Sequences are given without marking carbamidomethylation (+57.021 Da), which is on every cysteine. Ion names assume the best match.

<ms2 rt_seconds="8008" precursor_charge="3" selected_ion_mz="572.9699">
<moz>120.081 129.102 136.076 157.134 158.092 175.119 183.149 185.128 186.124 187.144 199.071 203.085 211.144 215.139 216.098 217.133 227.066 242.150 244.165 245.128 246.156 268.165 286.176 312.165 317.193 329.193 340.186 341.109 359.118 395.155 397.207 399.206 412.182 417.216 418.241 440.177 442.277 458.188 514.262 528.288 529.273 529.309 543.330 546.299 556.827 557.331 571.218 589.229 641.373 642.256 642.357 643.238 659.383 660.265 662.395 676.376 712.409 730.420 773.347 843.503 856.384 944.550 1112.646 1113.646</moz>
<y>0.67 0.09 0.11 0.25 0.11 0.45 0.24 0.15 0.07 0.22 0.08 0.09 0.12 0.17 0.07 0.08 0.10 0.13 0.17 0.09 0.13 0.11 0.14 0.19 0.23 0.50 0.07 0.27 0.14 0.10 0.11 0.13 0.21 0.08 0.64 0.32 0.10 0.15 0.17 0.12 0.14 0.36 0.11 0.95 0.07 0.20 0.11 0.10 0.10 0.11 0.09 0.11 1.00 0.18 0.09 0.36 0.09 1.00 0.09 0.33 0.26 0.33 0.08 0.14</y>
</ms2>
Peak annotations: 175.119 (y1), 246.156 (y2), 317.193 (y3), 418.241 (y4), 546.299 (y5), 659.383 (y6), 730.420 (y7), 843.503 (y8), 944.550 (y9), 359.118 (b3), 458.188 (b4), 589.229 (b5), 660.265 (b6), 773.347 (b7), 158.092 (y1-NH3), 528.288 (y5-H2O), 529.273 (y5-NH3), 641.373 (y6-H2O), 642.357 (y6-NH3), 712.409 (y7-H2O), 227.066 (b2-H2O), 341.109 (b3-H2O), 440.177 (b4-H2O), 571.218 (b5-H2O), 642.256 (b6-H2O), 643.238 (b6-NH3), 856.384 (b8-H2O), 157.134 (internal-AI-CO), 185.128 (internal-AI), 187.144 (internal-IT-CO), 203.085 (internal-MA), 215.139 (internal-IT), 242.150 (internal-LQ), 268.165 (internal-AIT-H2O), 286.176 (internal-AIT), 417.216 (internal-MAIT)
Top hit: EDNVMAITLALQTAAR - 0.99
Calculated monoisotopic mass: 1715.8876 Da | Explained intensity: 65% | Cleavages seen: 13 of 15 | Protein match: Dolichyl-diphosphooligosaccharide--protein glycosyltransferase subunit 2 (rpn2, A0A8C4FDG4) | Position in protein: 169-184

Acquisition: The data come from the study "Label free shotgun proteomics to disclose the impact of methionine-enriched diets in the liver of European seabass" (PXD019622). The sample comes from Dicentrarchus labrax. Experimental condition: material: liver; time: 85 days of feeding. Peptides were generated by digestion with trypsin. Which instrument? Q Exactive.